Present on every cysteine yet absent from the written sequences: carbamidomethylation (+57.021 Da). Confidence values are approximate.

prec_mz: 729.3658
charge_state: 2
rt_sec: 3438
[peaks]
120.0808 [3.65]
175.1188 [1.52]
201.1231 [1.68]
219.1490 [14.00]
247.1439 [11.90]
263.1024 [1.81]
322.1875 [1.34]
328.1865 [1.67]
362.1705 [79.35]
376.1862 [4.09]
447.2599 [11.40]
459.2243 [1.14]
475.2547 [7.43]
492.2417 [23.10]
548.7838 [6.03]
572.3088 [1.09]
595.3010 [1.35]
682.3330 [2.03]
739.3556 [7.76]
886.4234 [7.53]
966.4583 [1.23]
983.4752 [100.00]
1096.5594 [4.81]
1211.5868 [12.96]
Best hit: VFDLPFGSCLFR - high
Mods: only the fixed ones; Theoretical neutral mass: 1456.7173 Da; Error: -0.2 ppm; Observed mass: 1456.717 Da; Order not shown by the fragments: V1-F2, C9-L10
Fragment annotation:
y1: 175.1188
y2: 322.1875
y4: 595.3010
y5: 682.3330
y6: 739.3556
y7: 886.4234
y8: 983.4752
y8^2+: 492.2417
y9: 1096.5594
y9^2+: 548.7838
y10: 1211.5868
b2: 247.1439
b3: 362.1705
b4: 475.2547
b5: 572.3088
y8-NH3: 966.4583
a2: 219.1490
a4: 447.2599
internal FD: 263.1024
internal FDL: 376.1862
imm. F: 120.0808

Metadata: MS2 fragmentation method: HCD. Source: synthetic peptides.